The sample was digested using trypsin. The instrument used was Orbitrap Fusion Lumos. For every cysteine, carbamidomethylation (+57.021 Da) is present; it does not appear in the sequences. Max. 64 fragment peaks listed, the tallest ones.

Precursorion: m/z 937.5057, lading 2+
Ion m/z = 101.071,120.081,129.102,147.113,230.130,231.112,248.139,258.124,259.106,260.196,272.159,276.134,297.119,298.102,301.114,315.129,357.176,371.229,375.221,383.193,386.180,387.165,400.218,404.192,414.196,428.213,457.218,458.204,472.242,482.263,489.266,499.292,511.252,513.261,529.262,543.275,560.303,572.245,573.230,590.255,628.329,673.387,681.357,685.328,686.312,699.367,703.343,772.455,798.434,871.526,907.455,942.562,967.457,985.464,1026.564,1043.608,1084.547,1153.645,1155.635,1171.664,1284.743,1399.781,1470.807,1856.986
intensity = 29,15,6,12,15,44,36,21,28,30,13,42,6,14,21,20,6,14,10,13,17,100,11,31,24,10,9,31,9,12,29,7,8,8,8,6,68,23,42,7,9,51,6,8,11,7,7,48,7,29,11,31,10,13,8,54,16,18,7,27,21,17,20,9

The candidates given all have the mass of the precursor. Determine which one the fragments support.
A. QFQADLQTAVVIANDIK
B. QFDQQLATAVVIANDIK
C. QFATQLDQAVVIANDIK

A - QFQADLQTAVVIANDIK. Matches among the b and y ions: 18 for A, 11 for B and 10 for C.

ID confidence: 0.99
Matched peaks:
  387.165 b3-17
  560.303 y5
  1043.608 y10
  673.387 y6
  772.455 y7
  276.134 b2
  573.230 b5-17
  248.139 a2
  404.192 b3
  942.562 y9
  458.204 b4-17
  260.196 y2
  489.266 y4
  101.071 a1
  871.526 y8
  259.106 b2-17
  1171.664 y11
  414.196 IAND internal
  572.245 b5-18
  301.114 AND internal
  1284.743 y12
  258.124 b2-18
  1470.807 y14
  315.129 QAD internal
  386.180 b3-18
  1399.781 y13
  1084.547 b10-18
  120.081 imm. F
  371.229 TAVV internal
  985.464 b9-18
  272.159 TAV internal
  147.113 y1
  686.312 b6-17
  400.218 QTAV internal
  375.221 y3
  428.213 QADL internal
  457.218 b4-18
  472.242 y4-17
  685.328 b6-18
  703.343 b6
  590.255 b5
  543.275 y5-17
  357.176 DLQ internal
  129.102 y1-18